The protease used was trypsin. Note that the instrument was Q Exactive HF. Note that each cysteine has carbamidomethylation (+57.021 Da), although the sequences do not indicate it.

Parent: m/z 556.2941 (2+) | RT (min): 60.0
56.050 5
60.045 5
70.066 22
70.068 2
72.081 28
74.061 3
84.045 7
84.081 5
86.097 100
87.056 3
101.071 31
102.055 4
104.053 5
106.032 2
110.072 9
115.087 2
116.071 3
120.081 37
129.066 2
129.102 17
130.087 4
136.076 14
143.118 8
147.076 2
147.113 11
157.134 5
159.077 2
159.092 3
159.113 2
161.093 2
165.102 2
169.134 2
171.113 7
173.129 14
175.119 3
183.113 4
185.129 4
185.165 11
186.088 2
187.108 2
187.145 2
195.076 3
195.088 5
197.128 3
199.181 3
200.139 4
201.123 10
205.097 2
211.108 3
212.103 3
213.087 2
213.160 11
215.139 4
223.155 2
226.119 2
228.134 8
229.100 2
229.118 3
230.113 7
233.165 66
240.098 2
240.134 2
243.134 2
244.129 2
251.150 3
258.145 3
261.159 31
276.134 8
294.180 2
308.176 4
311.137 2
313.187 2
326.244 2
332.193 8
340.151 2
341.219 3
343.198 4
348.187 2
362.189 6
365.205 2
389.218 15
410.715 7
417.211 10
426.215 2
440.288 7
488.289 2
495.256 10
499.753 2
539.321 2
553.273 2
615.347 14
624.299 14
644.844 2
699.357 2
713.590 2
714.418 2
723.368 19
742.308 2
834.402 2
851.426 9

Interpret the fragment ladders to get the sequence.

Converting the precursor at m/z 556.2941 (2+) to neutral mass gives 1110.574 Da.

y series, C-terminal residue first, counted from water plus a proton (19.018):
y1 147.113: +128.095 = K
y3 332.193: +185.080 = perhaps A + N, or G + Q (order unknown)
y4 495.256: +163.063 = Y
y5 624.299: +129.043 = E
y6 723.368: +99.069 = V
From the end of the y ladder to the whole peptide (MH+): 388.21 = a gap, not read here

b series, read from the N-terminus, starting from a proton (1.007):
b2 261.159: +260.152 = perhaps F + L/I (order unknown)
b3 389.218: +128.059 = Q
b4 488.289: +99.071 = V
b ion 851.426: +363.137 = a gap, not read here
Spacing between the final b ion and MH+ minus water: 242.14 = perhaps E + L/I, or K + N (order unknown)

Between the cleavages of b 851.426 and y 332.193, by the precursor mass: 71.03 = A
Between the cleavages of b 851.426 and y 147.113, by the precursor mass: 114.05 = N

From these steps alone: {260.152}QVEYANK.

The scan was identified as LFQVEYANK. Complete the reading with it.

LF weighs 260.152, for the gap of 260.152.
Peptide mass: 1110.571 Da (calculated).

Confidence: high, 99%
Peak identities:
72.08,imm. V
84.05,imm. E-H2O
84.08,imm. K-NH3
86.10,imm. L/I
87.06,imm. N
101.07,imm. Q
102.06,imm. E
120.08,imm. F
129.10,y1-H2O
130.09,y1-NH3
136.08,imm. Y
147.11,y1
186.09,internal-AN
200.14,internal-QV-CO
201.12,internal-VE-CO
211.11,internal-VE-H2O
228.13,internal-QV
229.12,internal-VE
233.17,a2
244.13,y2-NH3
261.16,b2
276.13,internal-FQ
332.19,y3
362.19,y6(2+)
389.22,b3
417.21,y7-H2O(2+)
426.22,y7(2+)
488.29,b4
495.26,y4
499.75,y8(2+)
624.30,y5
723.37,y6
834.40,b7-NH3
851.43,b7